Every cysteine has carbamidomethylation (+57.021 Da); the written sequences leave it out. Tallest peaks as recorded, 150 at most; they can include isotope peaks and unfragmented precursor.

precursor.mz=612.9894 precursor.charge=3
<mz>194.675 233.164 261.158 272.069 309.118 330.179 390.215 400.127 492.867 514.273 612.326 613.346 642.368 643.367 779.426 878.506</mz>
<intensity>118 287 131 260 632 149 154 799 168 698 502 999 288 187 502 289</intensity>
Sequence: (pyro)-QCQVLSFIVHKPNQR (90%)
Matched intensity: 58%; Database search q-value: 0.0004; Neutral mass: 1835.946 Da
Fragment matches: y4 at 514.273, y5 at 642.368, y6 at 779.426, y6^2 at 390.215, y7 at 878.506, b2 at 272.069, b3 at 400.127, int. FI-28 at 233.164, int. FI at 261.158, y5 iso1 at 643.367

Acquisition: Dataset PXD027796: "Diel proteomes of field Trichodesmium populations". Conditions of this sample: organism: Trichodesmium; material: colonies of mixed morphology; setting: open ocean surface, subtropical Atlantic; extract: SDS protein extract, tryptic digest. Cleavage enzyme: trypsin. These spectra were measured on Q Exactive HF.